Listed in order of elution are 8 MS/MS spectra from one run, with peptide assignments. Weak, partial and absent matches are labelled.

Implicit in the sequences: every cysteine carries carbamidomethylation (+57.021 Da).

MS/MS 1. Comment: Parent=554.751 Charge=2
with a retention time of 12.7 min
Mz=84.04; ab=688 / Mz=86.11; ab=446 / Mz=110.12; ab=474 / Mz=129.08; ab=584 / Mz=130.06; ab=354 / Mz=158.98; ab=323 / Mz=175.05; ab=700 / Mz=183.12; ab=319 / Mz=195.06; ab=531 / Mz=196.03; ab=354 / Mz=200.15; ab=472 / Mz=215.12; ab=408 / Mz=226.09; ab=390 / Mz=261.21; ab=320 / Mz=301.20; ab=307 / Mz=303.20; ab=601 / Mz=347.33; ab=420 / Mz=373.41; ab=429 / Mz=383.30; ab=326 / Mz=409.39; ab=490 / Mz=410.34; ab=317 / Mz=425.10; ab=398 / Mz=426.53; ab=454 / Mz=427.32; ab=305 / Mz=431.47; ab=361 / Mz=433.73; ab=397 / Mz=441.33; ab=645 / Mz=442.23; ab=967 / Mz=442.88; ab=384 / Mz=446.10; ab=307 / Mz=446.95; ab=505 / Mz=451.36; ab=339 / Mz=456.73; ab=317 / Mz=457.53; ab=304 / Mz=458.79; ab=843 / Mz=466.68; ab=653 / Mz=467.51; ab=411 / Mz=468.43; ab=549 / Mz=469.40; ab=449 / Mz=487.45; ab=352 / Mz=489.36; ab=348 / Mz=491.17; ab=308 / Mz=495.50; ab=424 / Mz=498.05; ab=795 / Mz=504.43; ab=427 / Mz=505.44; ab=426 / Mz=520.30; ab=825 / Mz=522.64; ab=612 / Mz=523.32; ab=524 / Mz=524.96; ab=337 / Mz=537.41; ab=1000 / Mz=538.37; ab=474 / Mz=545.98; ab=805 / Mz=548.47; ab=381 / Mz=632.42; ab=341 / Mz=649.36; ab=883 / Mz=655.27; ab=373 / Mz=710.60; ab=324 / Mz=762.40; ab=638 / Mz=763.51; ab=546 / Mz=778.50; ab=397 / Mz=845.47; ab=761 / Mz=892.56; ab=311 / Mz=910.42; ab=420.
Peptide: AQM[+15.9949]IEESER (moderate, 80%)
Measured neutral mass: 1107.487 Da
Assignments: 86.11 (immonium L/I); 175.05 (y1); 183.12 (b2-NH3); 200.15 (b2); 347.33 (b3); 520.30 (y4); 545.98 (p-H2O 2+); 649.36 (y5); 762.40 (y6)

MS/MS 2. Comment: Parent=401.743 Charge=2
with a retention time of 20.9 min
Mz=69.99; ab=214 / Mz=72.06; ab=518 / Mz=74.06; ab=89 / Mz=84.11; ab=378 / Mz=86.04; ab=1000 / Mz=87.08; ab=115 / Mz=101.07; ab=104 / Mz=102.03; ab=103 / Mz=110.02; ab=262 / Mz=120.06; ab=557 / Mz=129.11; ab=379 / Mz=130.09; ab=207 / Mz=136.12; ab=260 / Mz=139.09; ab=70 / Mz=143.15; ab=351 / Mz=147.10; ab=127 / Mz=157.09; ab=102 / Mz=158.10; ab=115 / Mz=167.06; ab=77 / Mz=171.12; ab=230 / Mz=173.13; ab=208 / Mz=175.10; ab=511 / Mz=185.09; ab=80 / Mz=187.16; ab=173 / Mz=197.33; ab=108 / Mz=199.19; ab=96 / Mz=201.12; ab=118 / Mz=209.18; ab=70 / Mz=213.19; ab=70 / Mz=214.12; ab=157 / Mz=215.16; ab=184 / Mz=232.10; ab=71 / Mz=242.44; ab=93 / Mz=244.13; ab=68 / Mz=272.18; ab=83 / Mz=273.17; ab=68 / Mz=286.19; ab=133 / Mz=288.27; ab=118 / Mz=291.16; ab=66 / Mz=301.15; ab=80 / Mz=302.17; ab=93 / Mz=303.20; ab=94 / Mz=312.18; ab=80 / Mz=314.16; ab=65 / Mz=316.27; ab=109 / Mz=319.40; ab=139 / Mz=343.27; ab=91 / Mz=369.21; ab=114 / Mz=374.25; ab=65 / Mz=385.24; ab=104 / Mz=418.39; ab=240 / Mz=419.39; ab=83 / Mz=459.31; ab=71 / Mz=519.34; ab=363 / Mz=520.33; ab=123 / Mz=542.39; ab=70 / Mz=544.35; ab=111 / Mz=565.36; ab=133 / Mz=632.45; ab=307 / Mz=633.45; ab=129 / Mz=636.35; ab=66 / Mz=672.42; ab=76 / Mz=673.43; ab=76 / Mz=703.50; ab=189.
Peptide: VALTVSGR (very strong, 98%)
Chemical formula: C34H63N11O11
Monoisotopic mass: 801.4709 Da
Measured neutral mass: 801.471 Da
Assignments: 86.04 (immonium L/I); 143.15 (a2); 157.09 (y1-H2O); 171.12 (b2); 175.10 (y1); 214.12 (y2-H2O); 215.16 (y2-NH3); 232.10 (y2); 302.17 (y3-NH3); 319.40 (y3); 385.24 (b4); 418.39 (y4); 419.39 (y4 isotope); 519.34 (y5); 520.33 (y5 isotope); 632.45 (y6); 633.45 (y6 isotope); 703.50 (y7)

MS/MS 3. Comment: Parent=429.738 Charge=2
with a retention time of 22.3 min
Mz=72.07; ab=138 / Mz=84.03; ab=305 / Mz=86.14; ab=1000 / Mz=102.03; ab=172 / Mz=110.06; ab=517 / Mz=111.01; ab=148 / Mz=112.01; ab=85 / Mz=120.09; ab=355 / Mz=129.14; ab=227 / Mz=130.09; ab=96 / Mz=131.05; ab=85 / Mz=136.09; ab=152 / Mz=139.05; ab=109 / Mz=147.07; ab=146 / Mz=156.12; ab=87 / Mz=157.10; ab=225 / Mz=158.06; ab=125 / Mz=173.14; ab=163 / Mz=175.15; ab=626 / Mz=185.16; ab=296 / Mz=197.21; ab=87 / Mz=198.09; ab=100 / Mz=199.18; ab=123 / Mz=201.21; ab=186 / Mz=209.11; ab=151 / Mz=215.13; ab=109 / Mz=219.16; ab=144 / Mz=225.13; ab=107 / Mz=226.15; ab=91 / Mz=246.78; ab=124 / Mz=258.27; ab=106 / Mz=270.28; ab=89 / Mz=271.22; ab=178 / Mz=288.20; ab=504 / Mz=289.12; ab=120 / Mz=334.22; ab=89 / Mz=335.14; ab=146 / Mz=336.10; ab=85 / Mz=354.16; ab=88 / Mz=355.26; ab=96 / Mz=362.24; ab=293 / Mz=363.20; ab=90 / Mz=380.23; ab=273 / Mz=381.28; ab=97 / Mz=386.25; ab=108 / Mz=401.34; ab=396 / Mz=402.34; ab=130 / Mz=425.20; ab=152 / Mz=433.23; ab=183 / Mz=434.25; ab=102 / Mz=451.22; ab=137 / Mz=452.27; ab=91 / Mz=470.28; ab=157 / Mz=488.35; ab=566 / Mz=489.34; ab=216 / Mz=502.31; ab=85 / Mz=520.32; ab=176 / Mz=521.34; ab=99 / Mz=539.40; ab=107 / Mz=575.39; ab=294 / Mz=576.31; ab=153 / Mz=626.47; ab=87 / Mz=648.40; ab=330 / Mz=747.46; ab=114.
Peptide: no reliable match
Measured neutral mass: 857.461 Da

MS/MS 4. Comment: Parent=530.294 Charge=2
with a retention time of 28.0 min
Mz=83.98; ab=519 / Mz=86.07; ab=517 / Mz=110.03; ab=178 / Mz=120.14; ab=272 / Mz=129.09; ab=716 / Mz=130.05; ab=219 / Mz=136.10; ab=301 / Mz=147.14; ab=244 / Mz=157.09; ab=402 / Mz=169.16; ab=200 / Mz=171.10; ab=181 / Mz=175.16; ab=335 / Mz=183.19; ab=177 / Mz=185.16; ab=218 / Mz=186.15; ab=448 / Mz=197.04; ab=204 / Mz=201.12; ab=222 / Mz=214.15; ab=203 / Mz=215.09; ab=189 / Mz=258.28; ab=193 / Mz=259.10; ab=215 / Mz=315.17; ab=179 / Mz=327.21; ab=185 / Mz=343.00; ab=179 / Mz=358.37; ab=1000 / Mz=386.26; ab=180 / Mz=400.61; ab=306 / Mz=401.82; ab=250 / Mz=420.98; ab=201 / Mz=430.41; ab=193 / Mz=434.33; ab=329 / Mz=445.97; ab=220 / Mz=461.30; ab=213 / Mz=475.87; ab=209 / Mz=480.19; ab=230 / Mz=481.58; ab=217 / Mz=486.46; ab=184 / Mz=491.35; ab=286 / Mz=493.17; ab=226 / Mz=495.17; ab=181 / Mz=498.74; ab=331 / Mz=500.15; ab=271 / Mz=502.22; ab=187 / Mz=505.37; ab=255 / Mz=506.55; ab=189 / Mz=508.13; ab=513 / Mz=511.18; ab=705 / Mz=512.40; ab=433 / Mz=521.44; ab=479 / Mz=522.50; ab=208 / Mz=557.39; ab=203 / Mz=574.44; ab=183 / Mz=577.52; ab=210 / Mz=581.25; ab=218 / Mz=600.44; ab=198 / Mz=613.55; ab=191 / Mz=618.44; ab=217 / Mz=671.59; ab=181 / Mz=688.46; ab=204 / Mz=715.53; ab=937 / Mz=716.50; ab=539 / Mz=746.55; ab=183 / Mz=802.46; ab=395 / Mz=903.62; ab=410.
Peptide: GVTSPLASATR (very strong, 99%)
Chemical formula: C44H78N14O16
Monoisotopic mass: 1058.5720 Da
Measured neutral mass: 1058.573 Da
Assignments: 86.07 (immonium L/I); 129.09 (a2); 157.09 (b2); 175.16 (y1); 258.28 (b3 or y2-H2O); 327.21 (b4-H2O); 358.37 (y7 2+); 434.33 (y4); 505.37 (y5); 521.44 (p-H2O 2+); 600.44 (y6-H2O); 618.44 (y6); 715.53 (y7); 716.50 (y7 isotope); 802.46 (y8); 903.62 (y9)

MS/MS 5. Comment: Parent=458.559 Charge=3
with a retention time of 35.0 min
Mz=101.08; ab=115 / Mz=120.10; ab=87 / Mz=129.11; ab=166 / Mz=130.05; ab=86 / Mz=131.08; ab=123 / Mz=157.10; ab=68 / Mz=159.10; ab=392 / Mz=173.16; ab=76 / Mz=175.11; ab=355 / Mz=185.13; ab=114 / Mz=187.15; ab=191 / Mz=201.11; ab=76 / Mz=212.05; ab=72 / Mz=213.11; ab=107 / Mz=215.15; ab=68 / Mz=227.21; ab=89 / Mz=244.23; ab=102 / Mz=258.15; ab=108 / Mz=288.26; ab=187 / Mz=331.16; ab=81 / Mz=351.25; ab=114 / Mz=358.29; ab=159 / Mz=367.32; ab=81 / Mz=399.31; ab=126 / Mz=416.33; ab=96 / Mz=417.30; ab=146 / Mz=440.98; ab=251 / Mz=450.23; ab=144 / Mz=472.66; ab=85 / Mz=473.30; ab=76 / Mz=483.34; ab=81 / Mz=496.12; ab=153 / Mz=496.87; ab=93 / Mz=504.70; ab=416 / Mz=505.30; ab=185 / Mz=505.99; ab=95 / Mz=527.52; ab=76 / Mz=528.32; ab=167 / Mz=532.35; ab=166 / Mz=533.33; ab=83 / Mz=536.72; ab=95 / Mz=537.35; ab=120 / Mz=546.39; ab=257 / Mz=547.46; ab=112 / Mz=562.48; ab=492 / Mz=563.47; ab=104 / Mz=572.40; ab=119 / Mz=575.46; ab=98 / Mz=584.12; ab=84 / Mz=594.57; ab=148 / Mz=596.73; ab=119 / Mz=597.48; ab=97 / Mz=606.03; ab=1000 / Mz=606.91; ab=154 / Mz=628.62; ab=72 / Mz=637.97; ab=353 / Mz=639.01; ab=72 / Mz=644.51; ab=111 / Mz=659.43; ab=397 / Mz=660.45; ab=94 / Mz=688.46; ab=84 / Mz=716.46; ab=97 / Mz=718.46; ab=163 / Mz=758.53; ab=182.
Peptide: no reliable match
Measured neutral mass: 1372.655 Da

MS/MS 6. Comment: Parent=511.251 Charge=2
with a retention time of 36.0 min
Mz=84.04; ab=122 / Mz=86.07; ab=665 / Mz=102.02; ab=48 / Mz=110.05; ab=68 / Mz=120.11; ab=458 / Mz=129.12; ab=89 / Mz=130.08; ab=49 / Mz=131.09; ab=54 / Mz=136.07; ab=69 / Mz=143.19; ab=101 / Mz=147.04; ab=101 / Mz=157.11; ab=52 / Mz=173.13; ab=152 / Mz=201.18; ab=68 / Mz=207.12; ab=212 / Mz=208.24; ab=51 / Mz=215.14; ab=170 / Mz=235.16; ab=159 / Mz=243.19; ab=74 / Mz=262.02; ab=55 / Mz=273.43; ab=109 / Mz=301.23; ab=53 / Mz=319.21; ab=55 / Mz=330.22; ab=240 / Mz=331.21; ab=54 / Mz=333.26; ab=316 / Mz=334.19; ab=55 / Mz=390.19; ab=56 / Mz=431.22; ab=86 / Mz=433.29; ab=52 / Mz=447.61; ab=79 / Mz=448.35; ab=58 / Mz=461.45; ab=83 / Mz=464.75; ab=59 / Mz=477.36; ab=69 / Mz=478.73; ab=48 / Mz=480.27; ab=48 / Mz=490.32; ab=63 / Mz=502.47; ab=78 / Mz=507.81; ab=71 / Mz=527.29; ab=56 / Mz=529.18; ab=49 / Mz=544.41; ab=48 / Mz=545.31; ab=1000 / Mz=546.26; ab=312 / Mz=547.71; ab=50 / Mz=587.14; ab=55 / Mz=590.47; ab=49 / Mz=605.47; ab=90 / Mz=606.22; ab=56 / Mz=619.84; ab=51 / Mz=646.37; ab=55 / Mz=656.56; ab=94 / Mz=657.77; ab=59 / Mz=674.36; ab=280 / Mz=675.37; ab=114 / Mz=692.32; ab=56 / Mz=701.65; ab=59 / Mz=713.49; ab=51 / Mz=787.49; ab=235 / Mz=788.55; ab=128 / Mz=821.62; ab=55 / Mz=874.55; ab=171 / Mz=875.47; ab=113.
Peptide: FSIEPDTGR (strong, 95%)
Chemical formula: C44H68N12O16
Monoisotopic mass: 1020.4876 Da
Measured neutral mass: 1020.487 Da
Assignments: 86.07 (immonium L/I); 157.11 (y1-H2O); 207.12 (a2); 215.14 (y2-NH3); 235.16 (b2); 273.43 (y5 2+); 330.22 (b3-H2O); 333.26 (y3); 431.22 (y4-NH3); 448.35 (y4); 477.36 (b4); 527.29 (y5-H2O); 545.31 (y5); 546.26 (y5 isotope); 674.36 (y6); 675.37 (y6 isotope); 787.49 (y7); 788.55 (y7 isotope); 874.55 (y8); 875.47 (y8 isotope)

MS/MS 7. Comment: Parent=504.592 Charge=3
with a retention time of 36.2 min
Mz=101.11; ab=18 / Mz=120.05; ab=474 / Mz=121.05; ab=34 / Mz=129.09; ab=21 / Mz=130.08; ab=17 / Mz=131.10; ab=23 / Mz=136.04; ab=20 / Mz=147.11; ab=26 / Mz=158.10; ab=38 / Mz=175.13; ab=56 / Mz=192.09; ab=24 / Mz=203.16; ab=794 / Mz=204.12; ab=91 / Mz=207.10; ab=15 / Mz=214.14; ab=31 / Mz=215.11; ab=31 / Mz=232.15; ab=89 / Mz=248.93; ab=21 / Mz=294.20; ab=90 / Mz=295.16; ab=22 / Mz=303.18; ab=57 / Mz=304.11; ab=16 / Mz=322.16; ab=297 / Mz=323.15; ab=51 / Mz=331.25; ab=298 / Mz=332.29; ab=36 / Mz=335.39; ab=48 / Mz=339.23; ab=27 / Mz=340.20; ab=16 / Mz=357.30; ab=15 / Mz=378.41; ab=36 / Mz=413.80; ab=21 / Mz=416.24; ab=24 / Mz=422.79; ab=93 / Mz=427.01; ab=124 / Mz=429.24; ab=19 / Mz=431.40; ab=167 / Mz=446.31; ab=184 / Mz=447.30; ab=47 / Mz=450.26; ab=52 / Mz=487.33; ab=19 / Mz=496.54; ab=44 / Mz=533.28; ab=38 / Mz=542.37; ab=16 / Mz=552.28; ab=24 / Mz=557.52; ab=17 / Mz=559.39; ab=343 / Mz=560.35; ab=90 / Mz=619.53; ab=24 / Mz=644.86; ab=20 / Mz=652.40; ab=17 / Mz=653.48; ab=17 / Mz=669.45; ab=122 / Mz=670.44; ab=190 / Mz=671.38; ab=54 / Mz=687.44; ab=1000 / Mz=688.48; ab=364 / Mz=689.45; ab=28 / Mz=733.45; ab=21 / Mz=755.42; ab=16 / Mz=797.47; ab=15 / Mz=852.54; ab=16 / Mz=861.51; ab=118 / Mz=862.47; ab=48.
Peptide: not identified
Measured neutral mass: 1510.754 Da

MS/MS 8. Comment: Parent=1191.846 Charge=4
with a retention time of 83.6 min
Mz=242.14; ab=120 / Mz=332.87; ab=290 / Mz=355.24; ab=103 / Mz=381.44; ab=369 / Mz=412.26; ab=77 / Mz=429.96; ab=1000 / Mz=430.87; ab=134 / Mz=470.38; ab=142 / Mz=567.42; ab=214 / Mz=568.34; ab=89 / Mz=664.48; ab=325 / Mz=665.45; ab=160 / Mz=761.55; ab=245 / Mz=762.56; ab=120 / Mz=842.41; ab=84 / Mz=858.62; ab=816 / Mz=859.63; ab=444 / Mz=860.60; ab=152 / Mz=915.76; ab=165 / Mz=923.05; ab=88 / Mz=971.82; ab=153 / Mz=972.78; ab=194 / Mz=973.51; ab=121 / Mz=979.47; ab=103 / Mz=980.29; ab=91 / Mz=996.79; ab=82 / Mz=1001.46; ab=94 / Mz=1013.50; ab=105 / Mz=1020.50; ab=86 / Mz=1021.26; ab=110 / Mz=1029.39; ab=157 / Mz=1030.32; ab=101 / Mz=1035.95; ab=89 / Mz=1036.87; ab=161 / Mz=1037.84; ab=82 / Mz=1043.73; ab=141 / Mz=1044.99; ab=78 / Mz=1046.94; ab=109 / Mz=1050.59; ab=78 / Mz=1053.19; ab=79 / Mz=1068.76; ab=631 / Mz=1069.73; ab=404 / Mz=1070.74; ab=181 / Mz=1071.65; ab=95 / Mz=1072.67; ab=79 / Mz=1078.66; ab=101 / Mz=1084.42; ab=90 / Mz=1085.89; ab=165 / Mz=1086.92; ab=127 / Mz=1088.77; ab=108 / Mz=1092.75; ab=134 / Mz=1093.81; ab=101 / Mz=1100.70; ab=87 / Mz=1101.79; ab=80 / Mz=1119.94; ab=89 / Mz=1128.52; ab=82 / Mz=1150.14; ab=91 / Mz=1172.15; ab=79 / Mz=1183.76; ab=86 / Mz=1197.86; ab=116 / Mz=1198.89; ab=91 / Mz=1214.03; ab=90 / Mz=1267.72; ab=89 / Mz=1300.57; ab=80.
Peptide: unassigned
Measured neutral mass: 4763.355 Da

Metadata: The sample was prepared from Toxoplasma gondii. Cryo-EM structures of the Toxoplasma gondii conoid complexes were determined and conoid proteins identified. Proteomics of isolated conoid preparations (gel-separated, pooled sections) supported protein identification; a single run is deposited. Cleaved with trypsin. The instrument used was Orbitrap Eclipse. Fragment masses are of low resolution, good to about 0.5 m/z.